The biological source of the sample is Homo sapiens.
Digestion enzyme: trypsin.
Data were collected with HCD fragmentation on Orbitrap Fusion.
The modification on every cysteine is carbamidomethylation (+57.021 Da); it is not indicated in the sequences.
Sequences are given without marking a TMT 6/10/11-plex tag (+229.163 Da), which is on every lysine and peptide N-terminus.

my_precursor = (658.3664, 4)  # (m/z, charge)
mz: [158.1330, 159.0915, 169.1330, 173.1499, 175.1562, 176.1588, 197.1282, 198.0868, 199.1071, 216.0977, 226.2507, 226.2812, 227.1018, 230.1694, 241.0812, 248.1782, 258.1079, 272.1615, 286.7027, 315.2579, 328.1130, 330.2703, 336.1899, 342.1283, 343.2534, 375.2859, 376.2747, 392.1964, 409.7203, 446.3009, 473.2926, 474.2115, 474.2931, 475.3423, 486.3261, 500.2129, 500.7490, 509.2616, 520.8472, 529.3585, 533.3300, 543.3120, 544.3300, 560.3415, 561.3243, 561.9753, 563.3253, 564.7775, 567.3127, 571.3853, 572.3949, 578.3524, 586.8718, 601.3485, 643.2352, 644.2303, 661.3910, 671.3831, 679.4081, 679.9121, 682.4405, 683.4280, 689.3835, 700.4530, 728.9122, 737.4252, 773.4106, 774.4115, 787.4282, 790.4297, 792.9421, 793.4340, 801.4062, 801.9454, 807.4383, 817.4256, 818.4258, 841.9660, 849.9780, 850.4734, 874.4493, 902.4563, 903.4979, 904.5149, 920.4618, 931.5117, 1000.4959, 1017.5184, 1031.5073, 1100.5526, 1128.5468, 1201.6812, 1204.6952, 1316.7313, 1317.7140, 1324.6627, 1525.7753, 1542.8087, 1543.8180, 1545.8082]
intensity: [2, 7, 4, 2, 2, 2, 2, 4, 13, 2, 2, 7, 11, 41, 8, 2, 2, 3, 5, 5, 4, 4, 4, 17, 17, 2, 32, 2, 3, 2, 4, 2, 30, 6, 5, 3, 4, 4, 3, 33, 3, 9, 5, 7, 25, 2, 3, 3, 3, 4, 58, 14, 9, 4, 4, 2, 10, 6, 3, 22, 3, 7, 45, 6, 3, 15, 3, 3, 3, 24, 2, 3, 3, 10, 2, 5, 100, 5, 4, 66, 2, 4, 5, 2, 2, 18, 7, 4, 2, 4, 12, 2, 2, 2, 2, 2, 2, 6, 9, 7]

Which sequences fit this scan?
LMSQELPEDWDKQPVK - 99%

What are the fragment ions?
y1 at 376.2747, y2 at 475.3423, y3 at 572.3949, y3²⁺ at 286.7027, y4 at 700.4530, y5²⁺ at 529.3585, y6²⁺ at 586.8718, y7²⁺ at 679.9121, y8²⁺ at 737.4252, y9²⁺ at 801.9454, y10²⁺ at 850.4734, y10³⁺ at 567.3127, b1 at 343.2534, b2 at 474.2931, b3 at 561.3243, b4 at 689.3835, b5 at 818.4258, b6 at 931.5117, y4-H2O at 682.4405, y4-NH3 at 683.4280, y5-NH3²⁺ at 520.8472, y8-NH3²⁺ at 728.9122, y9-H2O²⁺ at 792.9421, y9-NH3²⁺ at 793.4340, y10-NH3²⁺ at 841.9660, b3-H2O at 543.3120, b5-NH3 at 801.4062, a1 at 315.2579, a2 at 446.3009, a3 at 533.3300, a4 at 661.3910, a5 at 790.4297, PV-CO internal at 169.1330, PV internal at 197.1282, SQ-H2O internal at 198.0868, PE-CO internal at 199.1071, SQ internal at 216.0977, PE internal at 227.1018, QE internal at 258.1079, PED internal at 342.1283, DK internal at 473.2926, KQ internal at 486.3261, DKQ internal at 601.3485, PEDWD internal at 643.2352, WDKQ internal at 787.4282, PEDWDK internal at 1000.4959, immonium W at 159.0915, cleaved tag at 230.1694

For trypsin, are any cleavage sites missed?
The number of missed sites is 1: after K12.

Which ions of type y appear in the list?
y1, y2, y3, y4, y5, y6, y7, y8, y9 and y10.